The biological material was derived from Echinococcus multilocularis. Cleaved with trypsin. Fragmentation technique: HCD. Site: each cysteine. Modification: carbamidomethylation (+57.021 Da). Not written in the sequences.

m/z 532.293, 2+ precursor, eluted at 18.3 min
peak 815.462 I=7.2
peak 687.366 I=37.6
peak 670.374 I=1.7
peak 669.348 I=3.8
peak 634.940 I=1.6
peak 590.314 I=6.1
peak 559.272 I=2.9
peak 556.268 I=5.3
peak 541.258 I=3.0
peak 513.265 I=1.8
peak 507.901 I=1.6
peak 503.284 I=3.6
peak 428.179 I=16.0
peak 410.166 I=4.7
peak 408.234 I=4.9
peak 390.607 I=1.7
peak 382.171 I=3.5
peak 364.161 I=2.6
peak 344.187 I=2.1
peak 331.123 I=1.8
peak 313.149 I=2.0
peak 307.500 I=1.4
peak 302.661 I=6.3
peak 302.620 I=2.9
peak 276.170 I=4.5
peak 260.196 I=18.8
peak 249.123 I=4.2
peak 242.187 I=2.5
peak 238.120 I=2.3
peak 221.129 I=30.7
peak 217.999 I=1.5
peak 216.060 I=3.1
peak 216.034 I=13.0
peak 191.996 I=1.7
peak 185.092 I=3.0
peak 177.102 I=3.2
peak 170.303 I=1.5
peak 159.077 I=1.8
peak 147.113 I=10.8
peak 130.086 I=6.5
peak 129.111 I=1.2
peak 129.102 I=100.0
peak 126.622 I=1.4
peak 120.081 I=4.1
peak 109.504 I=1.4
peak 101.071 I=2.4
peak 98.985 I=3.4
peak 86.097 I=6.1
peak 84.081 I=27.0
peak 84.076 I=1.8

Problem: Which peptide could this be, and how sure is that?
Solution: {"TFKPSAGDLK": "99%"}

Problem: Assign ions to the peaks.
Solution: 147.113 y1, 260.196 y2, 503.284 y5, 590.314 y6, 687.366 y7, 344.187 y7^2+, 815.462 y8, 408.234 y8^2+, 249.123 b2, 129.102 y1-18, 130.086 y1-17, 242.187 y2-18, 221.129 a2, 313.149 internal PSAG, 331.123 internal SAGD, 428.179 internal PSAGD, 541.258 internal PSAGDL, 84.081 immonium K-17, 86.097 immonium L/I, 120.081 immonium F

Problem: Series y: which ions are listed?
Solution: y1, y2, y5, y6, y7 and y8.

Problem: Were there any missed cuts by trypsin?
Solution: Zero.

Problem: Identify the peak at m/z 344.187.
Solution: You are looking at y7^2+ at m/z 344.187, which corresponds to the last 7 residues (PSAGDLK), charge 2+.

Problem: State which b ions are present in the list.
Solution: b2.